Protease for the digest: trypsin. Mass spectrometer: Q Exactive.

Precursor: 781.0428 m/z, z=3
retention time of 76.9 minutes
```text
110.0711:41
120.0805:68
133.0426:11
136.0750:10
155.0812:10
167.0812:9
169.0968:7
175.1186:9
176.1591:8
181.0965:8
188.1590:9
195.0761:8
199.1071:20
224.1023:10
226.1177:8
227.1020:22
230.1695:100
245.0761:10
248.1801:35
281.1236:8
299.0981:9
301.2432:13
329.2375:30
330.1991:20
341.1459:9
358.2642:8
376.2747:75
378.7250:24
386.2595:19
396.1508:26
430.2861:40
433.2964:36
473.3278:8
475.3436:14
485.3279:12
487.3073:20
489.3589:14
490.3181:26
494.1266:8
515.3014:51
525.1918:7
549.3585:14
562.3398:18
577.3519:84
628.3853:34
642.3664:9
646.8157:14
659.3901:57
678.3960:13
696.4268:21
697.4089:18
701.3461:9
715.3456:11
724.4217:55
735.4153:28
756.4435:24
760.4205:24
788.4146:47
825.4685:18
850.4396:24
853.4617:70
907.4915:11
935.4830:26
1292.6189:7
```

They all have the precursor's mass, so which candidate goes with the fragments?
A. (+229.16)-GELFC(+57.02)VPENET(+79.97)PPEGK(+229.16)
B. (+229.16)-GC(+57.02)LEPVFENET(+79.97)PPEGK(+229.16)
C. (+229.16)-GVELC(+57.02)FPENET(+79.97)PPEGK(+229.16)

(+229.16)-GVELC(+57.02)FPENET(+79.97)PPEGK(+229.16), option C. The b and y ion matches total 8 for A, 7 for B and 12 for C.

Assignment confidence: 99%
Marked peaks: F immonium (120.0805) | C(cam) immonium (133.0426) | whole tag (230.1695) | y(4)^2 (330.1991) | PEN internal (341.1459) | a(2) (358.2642) | y(1) (376.2747) | y(5)^2 (378.7250) | b(2) (386.2595) | y(2) (433.2964) | a(3) (487.3073) | b(3) (515.3014) | y(3) (562.3398) | b(4) (628.3853) | y(4)-NH3 (642.3664) | y(4) (659.3901) | y(5) (756.4435) | a(5) (760.4205) | b(5) (788.4146) | a(6) (907.4915) | b(6) (935.4830)